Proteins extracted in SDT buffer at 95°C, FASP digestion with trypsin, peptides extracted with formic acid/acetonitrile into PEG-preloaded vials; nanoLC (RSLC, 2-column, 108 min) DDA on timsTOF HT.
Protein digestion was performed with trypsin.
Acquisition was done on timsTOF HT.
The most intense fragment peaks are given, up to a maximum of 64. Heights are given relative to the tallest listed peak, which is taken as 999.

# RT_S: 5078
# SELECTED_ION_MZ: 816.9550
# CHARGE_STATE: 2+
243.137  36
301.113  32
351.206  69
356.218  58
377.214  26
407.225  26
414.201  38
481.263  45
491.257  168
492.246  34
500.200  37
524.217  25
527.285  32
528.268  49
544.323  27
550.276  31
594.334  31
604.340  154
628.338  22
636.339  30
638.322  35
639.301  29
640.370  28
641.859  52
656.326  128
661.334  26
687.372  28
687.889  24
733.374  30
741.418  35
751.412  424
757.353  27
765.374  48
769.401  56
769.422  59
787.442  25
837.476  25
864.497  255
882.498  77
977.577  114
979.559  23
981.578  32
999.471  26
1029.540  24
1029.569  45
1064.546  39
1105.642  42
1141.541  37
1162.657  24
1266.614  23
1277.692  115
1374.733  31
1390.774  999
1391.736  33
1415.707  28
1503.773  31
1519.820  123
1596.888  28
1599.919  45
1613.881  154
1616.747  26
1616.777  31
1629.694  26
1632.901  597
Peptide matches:
1) IELN[+0.9840]GQLLFINTTR | firm, 99%
Molecular formula: C73H121N19O23 | Theoretical neutral mass: 1631.8883 Da | Error: +4.4 ppm | Cleavages seen: 11 of 13 | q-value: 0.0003 | Precursor neutral mass: 1631.895 Da
Labelled peaks: {"y12": 1390.77, "prec": 1632.90, "y6": 751.41, "y7": 864.50, "y4": 491.26, "y5": 604.34, "b6": 656.33, "y13": 1519.82, "y11": 1277.69, "y8": 977.58, "b8": 882.50, "b3": 356.22, "b7": 769.40, "b5": 528.27, "b9": 1029.57, "y9": 1105.64, "int(LN[+0.9840]GQ)": 414.20, "b2": 243.14, "b6-H2O": 638.32, "a7": 741.42, "int(N[+0.9840]GQ)": 301.11, "b6-NH3": 639.30, "y12-NH3 2+": 687.37, "y9-H2O 2+": 544.32, "y3": 377.21, "y10": 1162.66}